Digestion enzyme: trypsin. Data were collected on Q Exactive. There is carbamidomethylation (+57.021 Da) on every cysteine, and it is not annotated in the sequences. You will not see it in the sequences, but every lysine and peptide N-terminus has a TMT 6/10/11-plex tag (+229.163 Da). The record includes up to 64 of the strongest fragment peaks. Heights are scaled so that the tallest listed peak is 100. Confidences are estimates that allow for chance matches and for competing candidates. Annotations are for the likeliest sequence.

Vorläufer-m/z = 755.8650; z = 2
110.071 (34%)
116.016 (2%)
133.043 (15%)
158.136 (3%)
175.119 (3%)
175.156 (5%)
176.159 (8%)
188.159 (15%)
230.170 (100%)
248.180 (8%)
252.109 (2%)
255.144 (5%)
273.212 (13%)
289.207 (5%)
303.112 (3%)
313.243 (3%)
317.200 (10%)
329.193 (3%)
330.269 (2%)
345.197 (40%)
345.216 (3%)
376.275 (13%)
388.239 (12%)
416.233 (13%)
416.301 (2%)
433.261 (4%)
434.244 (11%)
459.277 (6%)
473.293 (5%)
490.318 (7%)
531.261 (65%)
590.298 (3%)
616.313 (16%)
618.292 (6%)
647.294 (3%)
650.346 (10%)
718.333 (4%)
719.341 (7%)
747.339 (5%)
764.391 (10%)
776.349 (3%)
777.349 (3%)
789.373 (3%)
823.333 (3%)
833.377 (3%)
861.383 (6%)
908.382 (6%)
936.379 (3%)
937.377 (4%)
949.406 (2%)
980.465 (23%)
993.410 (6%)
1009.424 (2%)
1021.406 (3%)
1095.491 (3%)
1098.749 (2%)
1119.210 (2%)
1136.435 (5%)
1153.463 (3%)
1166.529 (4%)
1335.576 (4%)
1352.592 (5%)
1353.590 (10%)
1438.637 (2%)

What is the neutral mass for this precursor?
Neutral mass = 2 × (m/z − 1.00728) = 1509.715 Da.

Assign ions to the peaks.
{"376.275": "y_1", "490.318": "y_2", "650.346": "y_3", "764.391": "y_4", "980.465": "y_6", "1095.491": "y_7", "1166.529": "y_8", "345.197": "b_1", "416.233": "b_2", "531.261": "b_3", "618.292": "b_4", "747.339": "b_5", "861.383": "b_6", "1021.406": "b_7", "473.293": "y_2-17", "317.200": "a_1", "388.239": "a_2", "590.298": "a_4", "719.341": "a_5", "833.377": "a_6", "993.410": "a_7", "133.043": "Imm-C(cam)", "230.170": "whole tag"}

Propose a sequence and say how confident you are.
DAN(deam)SENCNK [99%]

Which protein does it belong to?
Desmoplakin (DSP, P15924), residues 1046 to 1054.

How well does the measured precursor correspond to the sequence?
The error is +1.3 ppm relative to the theoretical m/z of 755.8640.

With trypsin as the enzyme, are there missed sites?
None were missed.